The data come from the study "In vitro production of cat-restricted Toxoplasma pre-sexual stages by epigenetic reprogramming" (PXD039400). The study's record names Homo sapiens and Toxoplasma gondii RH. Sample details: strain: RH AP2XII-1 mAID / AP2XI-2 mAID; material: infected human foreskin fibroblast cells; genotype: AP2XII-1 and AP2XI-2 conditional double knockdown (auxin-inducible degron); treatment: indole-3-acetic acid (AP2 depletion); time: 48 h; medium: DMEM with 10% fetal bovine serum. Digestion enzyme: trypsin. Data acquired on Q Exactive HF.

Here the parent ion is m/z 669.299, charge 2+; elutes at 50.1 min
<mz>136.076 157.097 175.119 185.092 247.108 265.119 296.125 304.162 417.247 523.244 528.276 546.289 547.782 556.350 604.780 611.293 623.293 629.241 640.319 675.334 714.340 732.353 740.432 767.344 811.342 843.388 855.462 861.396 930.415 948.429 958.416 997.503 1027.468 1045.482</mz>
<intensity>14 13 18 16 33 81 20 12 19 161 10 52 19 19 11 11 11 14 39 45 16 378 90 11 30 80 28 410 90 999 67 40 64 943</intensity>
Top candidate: EYPSEGEEIER (0.99)
Modifications: none | Cleavages seen: 10 of 10 | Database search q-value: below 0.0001
Peaks accounted for: 175.119 -> y1 +R; 304.162 -> y2 +E; 417.247 -> y3 +I; 546.289 -> y4 +E; 675.334 -> y5 +E; 732.353 -> y6 +G; 861.396 -> y7 +E; 948.429 -> y8 +S; 1045.482 -> y9 +P; 523.244 -> y9^2+; 604.780 -> y10^2+ +Y; 528.276 -> y4-18; 714.340 -> y6-18; 843.388 -> y7-18; 930.415 -> y8-18; 1027.468 -> y9-18; 265.119 -> a2; 157.097 -> int PS-28; 185.092 -> int PS; 629.241 -> int PSEGEE; 136.076 -> imm(Y)